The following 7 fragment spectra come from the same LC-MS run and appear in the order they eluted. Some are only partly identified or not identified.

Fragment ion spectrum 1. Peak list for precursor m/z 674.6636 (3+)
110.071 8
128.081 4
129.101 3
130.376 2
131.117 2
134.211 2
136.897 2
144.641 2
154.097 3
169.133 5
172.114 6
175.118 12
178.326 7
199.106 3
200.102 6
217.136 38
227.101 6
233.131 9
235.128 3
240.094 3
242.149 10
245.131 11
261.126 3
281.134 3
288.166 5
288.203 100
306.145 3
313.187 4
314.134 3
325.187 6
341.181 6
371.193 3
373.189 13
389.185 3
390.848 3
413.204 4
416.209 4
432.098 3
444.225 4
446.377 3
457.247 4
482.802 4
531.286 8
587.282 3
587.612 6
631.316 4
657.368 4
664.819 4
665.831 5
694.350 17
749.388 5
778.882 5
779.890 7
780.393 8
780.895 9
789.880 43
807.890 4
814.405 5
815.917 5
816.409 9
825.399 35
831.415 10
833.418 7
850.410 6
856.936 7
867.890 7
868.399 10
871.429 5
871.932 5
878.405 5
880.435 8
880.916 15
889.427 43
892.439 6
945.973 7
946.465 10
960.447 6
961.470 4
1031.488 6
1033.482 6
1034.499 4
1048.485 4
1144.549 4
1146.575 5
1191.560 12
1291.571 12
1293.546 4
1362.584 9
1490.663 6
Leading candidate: MLQAPESVLAEHYQDLR, carrying a sodium ion in place of a proton (+21.982 Da) at an undetermined site - very likely
Assigned peaks: 110.071 [imm(H)]; 175.118 [y1+]; 200.102 [int(QA)]; 217.136 [a2+]; 242.149 [int(LQ)]; 245.131 [b2+]; 288.203 [y2+]; 313.187 [int(LQA)]; 373.189 [b3+]; 416.209 [y6++]; 444.225 [b4+]; 531.286 [y4+]; 664.819 [b12++]; 665.831 [y11++]; 694.350 [y5+]; 789.880 [y13++]; 825.399 [y14++]; 831.415 [y6+]; 850.410 [a8+]; 867.890 [b15++]; 868.399 [b15++ isotope]; 878.405 [b8+]; 880.435 [y15-H2O++]; 880.916 [y15-NH3++]; 889.427 [y15++]; 945.973 [y16++]; 960.447 [y7+]; 1031.488 [y8+]; 1191.560 [b11+]

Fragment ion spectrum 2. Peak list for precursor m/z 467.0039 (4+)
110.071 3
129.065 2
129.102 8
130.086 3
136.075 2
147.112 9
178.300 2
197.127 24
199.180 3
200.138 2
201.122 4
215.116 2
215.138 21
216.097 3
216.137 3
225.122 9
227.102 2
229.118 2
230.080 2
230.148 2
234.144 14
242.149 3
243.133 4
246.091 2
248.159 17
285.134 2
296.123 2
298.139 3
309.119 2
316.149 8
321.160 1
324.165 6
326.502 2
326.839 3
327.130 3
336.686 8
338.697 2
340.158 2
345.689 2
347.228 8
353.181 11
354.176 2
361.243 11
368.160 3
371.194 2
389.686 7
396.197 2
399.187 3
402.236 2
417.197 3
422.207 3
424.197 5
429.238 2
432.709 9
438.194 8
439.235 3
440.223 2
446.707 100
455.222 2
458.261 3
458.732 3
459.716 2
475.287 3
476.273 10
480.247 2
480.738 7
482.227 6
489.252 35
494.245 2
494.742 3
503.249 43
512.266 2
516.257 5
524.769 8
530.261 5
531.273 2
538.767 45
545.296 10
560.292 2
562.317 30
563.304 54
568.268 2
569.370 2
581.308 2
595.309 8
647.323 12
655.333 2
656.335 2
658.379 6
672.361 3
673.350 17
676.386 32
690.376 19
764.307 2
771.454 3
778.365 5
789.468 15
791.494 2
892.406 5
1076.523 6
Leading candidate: KN[-17.0265]GGLGHMNIALLSDLTK - likely
Assigned peaks: 110.071 [imm(H)]; 129.102 [y1-H2O+]; 130.086 [y1-NH3+]; 147.112 [y1+]; 197.127 [int(LT-H2O)]; 201.122 [int(LS)]; 215.138 [int(LT)]; 229.118 [int(DL)]; 230.148 [y2-H2O+]; 246.091 [int(MN)]; 248.159 [y2+]; 298.139 [b9+++]; 316.149 [int(LSD)]; 324.165 [b7++]; 338.697 [y6++]; 340.158 [b4+]; 361.243 [y3+]; 389.686 [b8++]; 417.197 [int(SDLT)]; 438.194 [b9-NH3++]; 446.707 [b9++]; 458.261 [y4-H2O+]; 476.273 [y4+]; 494.245 [b10-H2O++]; 503.249 [b10++]; 538.767 [b11++]; 545.296 [y5-H2O+]; 563.304 [y5+]; 595.309 [b12++]; 647.323 [b7+]; 658.379 [y6-H2O+]; 676.386 [y6+]; 771.454 [y7-H2O+]; 778.365 [b8+]; 789.468 [y7+]; 892.406 [b9+]; 1076.523 [b11+]

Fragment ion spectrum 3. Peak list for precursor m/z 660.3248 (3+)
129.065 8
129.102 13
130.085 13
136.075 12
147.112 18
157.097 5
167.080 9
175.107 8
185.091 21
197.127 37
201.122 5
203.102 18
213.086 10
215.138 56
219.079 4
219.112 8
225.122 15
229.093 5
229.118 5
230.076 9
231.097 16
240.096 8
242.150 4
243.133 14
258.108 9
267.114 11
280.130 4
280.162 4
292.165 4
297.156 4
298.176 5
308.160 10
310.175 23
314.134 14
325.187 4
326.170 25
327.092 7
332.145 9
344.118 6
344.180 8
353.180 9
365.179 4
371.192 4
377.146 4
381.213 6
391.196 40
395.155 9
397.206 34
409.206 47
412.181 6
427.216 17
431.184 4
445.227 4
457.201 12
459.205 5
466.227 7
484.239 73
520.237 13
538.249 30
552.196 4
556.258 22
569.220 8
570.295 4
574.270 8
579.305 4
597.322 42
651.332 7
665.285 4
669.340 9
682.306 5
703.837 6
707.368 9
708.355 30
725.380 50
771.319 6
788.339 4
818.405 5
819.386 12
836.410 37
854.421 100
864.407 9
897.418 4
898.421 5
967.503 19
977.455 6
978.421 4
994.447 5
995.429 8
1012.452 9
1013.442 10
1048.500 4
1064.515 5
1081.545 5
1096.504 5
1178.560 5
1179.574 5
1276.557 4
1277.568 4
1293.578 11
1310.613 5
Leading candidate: unknown

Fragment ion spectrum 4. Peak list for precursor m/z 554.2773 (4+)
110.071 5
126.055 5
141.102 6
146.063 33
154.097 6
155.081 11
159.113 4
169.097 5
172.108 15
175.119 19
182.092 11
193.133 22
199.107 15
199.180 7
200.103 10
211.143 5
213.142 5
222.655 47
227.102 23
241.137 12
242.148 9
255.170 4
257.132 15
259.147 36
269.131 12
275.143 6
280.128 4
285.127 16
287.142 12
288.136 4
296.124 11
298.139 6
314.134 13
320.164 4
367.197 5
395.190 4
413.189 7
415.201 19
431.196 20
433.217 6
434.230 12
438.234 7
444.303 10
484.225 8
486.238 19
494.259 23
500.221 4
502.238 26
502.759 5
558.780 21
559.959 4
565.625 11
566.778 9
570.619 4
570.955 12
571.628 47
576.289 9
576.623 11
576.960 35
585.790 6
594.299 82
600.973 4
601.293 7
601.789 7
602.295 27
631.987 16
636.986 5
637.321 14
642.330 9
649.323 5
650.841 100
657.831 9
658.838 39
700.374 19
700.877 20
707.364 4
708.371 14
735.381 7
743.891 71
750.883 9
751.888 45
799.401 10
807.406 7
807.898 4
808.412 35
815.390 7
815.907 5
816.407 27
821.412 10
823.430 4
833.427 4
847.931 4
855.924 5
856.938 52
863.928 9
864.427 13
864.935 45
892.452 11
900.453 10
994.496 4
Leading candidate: [+42.0106]-M[+15.9949]LQAPESVLAEHYQDLRR - toss-up or [+42.0106]-MLQAP[+15.9949]ESVLAEHYQDLRR - long shot
Assigned peaks (best match): 110.071 [imm(H)]; 141.102 [int(AP-CO)]; 169.097 [int(AP)]; 172.108 [int(QA-CO)]; 175.119 [y1+]; 199.107 [int(PE-CO)]; 200.103 [int(QA)]; 222.655 [y3++]; 227.102 [int(PE)]; 242.148 [int(LQ)]; 275.143 [a2+]; 280.128 [int(APE-H2O)]; 285.127 [b2-H2O+]; 296.124 [int(PES-H2O)]; 298.139 [int(APE)]; 314.134 [int(PES)]; 367.197 [b3-CH4SO+]; 413.189 [b3-H2O+]; 431.196 [b3+]; 434.230 [y10+++]; 438.234 [b4-CH4SO+]; 444.303 [y3+]; 484.225 [b4-H2O+]; 494.259 [y7++]; 558.780 [y8++]; 571.628 [y14+++]; 585.790 [y9-NH3++]; 594.299 [y9++]; 642.330 [y10-NH3++]; 650.841 [y10++]; 700.374 [y11++]; 700.877 [y11++ isotope]; 735.381 [y12-NH3++]; 743.891 [y12++]; 799.401 [y13-H2O++]; 808.412 [y13++]; 833.427 [y6-NH3+]; 847.931 [y14-H2O++]; 856.938 [y14++]; 892.452 [y15++]

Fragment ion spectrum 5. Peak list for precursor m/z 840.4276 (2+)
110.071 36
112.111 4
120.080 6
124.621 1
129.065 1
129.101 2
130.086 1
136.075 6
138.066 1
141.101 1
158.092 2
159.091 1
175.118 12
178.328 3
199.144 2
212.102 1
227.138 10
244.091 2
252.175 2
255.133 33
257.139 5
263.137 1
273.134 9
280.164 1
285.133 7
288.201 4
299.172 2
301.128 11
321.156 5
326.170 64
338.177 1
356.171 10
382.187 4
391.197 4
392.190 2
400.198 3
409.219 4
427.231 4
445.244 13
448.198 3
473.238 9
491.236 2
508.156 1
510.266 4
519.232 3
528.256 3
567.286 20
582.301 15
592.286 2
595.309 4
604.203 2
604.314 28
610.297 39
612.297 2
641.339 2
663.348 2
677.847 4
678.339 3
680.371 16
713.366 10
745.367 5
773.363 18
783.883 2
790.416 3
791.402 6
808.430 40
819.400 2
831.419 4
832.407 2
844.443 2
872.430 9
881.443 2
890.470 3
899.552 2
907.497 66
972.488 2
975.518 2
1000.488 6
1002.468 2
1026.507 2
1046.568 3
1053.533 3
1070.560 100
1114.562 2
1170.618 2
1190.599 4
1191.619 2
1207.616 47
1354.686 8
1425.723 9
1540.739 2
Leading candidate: [+26.0157]-IDAFHYVQLGTAYR - very likely
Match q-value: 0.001 | Stretches of unproven order: none
Assigned peaks: 110.071 [imm(H)]; 112.111 [a1+]; 120.080 [imm(F)]; 136.075 [imm(Y)]; 158.092 [y1-NH3+]; 175.118 [y1+]; 227.138 [a2+]; 255.133 [b2+]; 257.139 [int(FH-CO)]; 263.137 [int(YV)]; 273.134 [int(HY-CO)]; 285.133 [int(FH)]; 299.172 [int(QLG)]; 301.128 [int(HY)]; 321.156 [y2-NH3+]; 326.170 [b3+]; 338.177 [y2+]; 356.171 [int(AFH)]; 391.197 [int(YVQ)]; 392.190 [y3-NH3+]; 400.198 [int(HYV)]; 409.219 [y3+]; 445.244 [y8-H2O++]; 448.198 [int(FHY)]; 473.238 [b4+]; 510.266 [y4+]; 519.232 [int(AFHY)]; 528.256 [int(HYVQ)]; 567.286 [y5+]; 582.301 [a5+]; 592.286 [b5-H2O+]; 595.309 [y10-H2O++]; 604.314 [y10++]; 610.297 [b5+]; 663.348 [y6-NH3+]; 677.847 [y11++]; 680.371 [y6+]; 713.366 [y12++]; 745.367 [a6+]; 773.363 [b6+]; 790.416 [y7-H2O+]; 791.402 [y7-NH3+]; 808.430 [y7+]; 831.419 [prec-H2O++]; 872.430 [b7+]; 890.470 [y8-NH3+]; 907.497 [y8+]; 972.488 [a8+]; 1000.488 [b8+]; 1053.533 [y9-NH3+]; 1070.560 [y9+]; 1190.599 [y10-NH3+]; 1207.616 [y10+]; 1354.686 [y11+]; 1425.723 [y12+]; 1540.739 [y13+]

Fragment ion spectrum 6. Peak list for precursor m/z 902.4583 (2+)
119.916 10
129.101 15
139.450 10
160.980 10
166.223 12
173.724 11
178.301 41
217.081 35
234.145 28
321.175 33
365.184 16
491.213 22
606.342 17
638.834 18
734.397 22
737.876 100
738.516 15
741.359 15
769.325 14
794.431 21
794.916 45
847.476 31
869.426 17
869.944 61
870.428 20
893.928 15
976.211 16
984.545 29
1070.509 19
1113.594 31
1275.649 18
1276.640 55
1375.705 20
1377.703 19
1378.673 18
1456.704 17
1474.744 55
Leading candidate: TDLPTYEHIQTALSSK - near certain
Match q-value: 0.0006 | Stretches of unproven order: T1-D2, T11-L13, S15-K16
Assigned peaks: 129.101 [y1-H2O+]; 217.081 [b2+]; 234.145 [y2+]; 321.175 [y3+]; 491.213 [int(PTYE)]; 606.342 [y6+]; 638.834 [y11++]; 734.397 [y7+]; 737.876 [y13++]; 794.431 [y14++]; 847.476 [y8+]; 893.928 [prec-NH3++]; 984.545 [y9+]; 1070.509 [b9+]; 1113.594 [y10+]; 1276.640 [y11+]; 1377.703 [y12+]; 1474.744 [y13+]

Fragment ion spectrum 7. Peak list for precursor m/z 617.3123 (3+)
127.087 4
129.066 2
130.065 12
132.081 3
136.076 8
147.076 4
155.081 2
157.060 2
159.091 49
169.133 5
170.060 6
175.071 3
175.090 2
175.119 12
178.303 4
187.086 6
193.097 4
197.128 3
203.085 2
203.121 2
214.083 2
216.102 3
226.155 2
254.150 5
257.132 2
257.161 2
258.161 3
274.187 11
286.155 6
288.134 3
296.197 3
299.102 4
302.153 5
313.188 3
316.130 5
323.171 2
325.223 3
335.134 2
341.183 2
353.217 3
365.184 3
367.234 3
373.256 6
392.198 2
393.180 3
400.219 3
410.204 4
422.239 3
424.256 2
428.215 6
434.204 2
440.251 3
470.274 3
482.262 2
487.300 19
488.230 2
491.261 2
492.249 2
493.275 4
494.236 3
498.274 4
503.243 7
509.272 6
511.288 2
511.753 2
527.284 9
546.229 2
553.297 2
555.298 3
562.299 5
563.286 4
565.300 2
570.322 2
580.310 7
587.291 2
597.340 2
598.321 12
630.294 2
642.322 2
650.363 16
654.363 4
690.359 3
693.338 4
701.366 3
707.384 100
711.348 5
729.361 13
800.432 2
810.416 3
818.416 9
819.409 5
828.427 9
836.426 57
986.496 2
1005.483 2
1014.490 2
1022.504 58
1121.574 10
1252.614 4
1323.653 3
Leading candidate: SSGPVVAMVWEGYNVVR - near certain
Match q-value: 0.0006 | Stretches of unproven order: G3-V5
Assigned peaks: 127.087 [int(GP-CO)]; 136.076 [imm(Y)]; 147.076 [a2+]; 155.081 [int(GP)]; 157.060 [b2-H2O+]; 159.091 [imm(W)]; 169.133 [int(PV-CO)]; 175.071 [b2+]; 175.090 [int(AM-CO)]; 175.119 [y1+]; 197.128 [int(PV)]; 203.085 [int(AM)]; 214.083 [b3-H2O+]; 254.150 [int(GPV)]; 257.161 [y2-NH3+]; 258.161 [int(VW-CO)]; 274.187 [y2+]; 286.155 [int(VW)]; 288.134 [int(WE-CO)]; 296.197 [int(PVV)]; 302.153 [int(VAM)]; 313.188 [int(NVV)]; 316.130 [int(WE)]; 335.134 [int(GYN)]; 341.183 [int(SGPV)]; 353.217 [int(GPVV)]; 367.234 [int(PVVA)]; 373.256 [y3+]; 400.219 [a5+]; 410.204 [b5-H2O+]; 428.215 [b5+]; 434.204 [int(GYNV)]; 470.274 [y4-NH3+]; 487.300 [y4+]; 488.230 [int(AMVW)]; 498.274 [int(PVVAM)]; 503.243 [y8-NH3++]; 509.272 [b6-H2O+]; 511.753 [y8++]; 527.284 [b6+]; 570.322 [a7+]; 580.310 [b7-H2O+]; 597.340 [int(PVVAMV)]; 598.321 [b7+]; 650.363 [y5+]; 690.359 [y6-NH3+]; 701.366 [a8+]; 707.384 [y6+]; 711.348 [b8-H2O+]; 729.361 [b8+]; 800.432 [a9+]; 810.416 [b9-H2O+]; 818.416 [y7-H2O+]; 828.427 [b9+]; 836.426 [y7+]; 1005.483 [y8-NH3+]; 1022.504 [y8+]; 1121.574 [y9+]; 1252.614 [y10+]; 1323.653 [y11+]

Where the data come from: This one is from Homo sapiens. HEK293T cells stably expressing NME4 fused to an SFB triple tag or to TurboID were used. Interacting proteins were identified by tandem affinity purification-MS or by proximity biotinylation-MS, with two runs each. The sample: strain: HEK293T; material: cells; treatment: bait: NME4. The sample was digested using trypsin. Instrument: Q Exactive HF; fragmentation: HCD.